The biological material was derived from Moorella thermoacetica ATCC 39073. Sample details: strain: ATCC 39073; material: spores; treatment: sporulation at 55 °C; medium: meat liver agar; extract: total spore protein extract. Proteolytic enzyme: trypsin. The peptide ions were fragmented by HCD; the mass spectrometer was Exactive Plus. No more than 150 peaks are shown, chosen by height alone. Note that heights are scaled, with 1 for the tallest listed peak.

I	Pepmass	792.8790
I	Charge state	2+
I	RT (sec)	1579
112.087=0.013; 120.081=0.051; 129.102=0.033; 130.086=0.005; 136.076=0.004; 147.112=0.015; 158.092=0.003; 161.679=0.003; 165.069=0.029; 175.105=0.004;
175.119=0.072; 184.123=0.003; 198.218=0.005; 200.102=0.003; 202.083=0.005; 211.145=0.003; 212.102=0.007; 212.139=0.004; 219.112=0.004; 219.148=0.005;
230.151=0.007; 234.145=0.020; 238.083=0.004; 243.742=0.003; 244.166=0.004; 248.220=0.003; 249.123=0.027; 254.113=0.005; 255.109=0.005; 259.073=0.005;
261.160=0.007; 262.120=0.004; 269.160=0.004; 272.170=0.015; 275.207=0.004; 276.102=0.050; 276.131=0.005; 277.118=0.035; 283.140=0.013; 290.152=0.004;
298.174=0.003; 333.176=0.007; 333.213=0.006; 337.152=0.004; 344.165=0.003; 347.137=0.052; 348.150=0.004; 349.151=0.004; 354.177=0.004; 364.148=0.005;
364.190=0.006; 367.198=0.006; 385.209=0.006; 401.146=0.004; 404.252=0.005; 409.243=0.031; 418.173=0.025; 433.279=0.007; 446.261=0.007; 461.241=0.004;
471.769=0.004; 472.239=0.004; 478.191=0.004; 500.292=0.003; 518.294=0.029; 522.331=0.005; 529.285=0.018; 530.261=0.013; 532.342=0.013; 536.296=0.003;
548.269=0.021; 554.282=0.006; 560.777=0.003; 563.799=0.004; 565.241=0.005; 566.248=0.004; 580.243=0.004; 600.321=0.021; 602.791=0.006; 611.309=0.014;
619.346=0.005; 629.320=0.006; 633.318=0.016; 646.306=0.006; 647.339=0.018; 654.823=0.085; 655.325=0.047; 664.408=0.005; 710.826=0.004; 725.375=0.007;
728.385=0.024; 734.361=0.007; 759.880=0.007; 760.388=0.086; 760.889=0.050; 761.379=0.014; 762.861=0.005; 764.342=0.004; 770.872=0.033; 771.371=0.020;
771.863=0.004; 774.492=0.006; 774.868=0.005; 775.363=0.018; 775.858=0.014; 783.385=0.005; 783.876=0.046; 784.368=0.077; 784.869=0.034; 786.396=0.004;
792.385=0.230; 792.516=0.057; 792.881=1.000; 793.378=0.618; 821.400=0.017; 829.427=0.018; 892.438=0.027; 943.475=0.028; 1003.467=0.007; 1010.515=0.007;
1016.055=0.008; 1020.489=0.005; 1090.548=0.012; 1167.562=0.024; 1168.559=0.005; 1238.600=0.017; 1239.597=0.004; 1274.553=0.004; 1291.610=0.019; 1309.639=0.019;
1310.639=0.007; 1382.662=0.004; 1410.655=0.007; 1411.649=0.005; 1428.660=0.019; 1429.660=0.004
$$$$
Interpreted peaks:
y_1 147.112
y_2 234.145
y_3 333.213
y_4 404.252
y_5 518.294
y_6 633.318
y_7 734.361
y_8 821.400
y_9 892.438
y_10 1020.489
y_11 1167.562
y_12 1238.600
y_13 1309.639
b_2 276.102
b_3 347.137
b_4 418.173
b_5 565.241
b_7 764.342
y_1-H2O 129.102
y_1-NH3 130.086
y_10-NH3 1003.467
y_13-H2O 1291.610
b_2-CH4SO 212.102
b_2-NH3 259.073
b_3-CH4SO 283.140
b_4-CH4SO 354.177
b_4-NH3 401.146
int. AAF 290.152
F immonium 120.081
y_11 isotope 1168.559
y_12 isotope 1239.597
y_13 isotope 1310.639
Peptide call: M(+15.99)QAAFQASTDNAVSK
Estimated confidence: good, 90%
Modifications: oxidation on M1; Elemental formula: C65H105N19O25S; Theoretical neutral mass: 1583.7250 Da; Error: +11.7 ppm; Bond coverage: 13 of 14; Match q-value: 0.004; Neutral mass: 1583.743 Da; Residues whose order the peaks leave open: M1-Q2